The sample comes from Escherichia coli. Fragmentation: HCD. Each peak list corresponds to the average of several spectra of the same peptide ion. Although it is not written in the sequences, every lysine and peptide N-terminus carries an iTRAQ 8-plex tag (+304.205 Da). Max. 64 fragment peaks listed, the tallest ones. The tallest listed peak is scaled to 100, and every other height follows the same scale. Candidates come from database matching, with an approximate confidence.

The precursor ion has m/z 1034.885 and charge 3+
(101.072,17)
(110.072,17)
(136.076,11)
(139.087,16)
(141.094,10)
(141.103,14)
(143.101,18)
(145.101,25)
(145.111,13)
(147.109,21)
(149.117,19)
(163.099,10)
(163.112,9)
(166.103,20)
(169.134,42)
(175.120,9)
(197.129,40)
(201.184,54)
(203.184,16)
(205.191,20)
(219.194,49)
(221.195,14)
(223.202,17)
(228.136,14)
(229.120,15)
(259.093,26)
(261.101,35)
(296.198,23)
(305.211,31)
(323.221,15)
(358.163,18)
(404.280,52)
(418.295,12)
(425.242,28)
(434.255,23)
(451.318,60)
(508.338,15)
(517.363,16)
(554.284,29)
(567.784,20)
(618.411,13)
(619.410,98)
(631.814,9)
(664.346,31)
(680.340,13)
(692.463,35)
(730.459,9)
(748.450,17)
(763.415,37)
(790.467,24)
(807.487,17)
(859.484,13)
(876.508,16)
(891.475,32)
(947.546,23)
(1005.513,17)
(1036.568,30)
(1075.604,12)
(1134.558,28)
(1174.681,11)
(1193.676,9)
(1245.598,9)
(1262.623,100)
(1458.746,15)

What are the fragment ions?
y1 at 451.318, y3 at 619.410, y4 at 748.450, y5 at 876.508, y6 at 947.546, y7 at 1075.604, y8 at 1174.681, b1 at 434.255, b3 at 664.346, b4 at 763.415, b5 at 891.475, b6 at 1005.513, b7 at 1134.558, b8 at 1262.623, b10 at 1458.746, y5-NH3 at 859.484, b8-NH3 at 1245.598, int PVV at 296.198, int VEE at 358.163, int PVVE at 425.242, int PVVEE at 554.284, imm(Q) at 101.072, intact tag at 305.211

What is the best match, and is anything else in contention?
ETEVQNEQPVVEEIVQAQEPAK
Confidence: 99%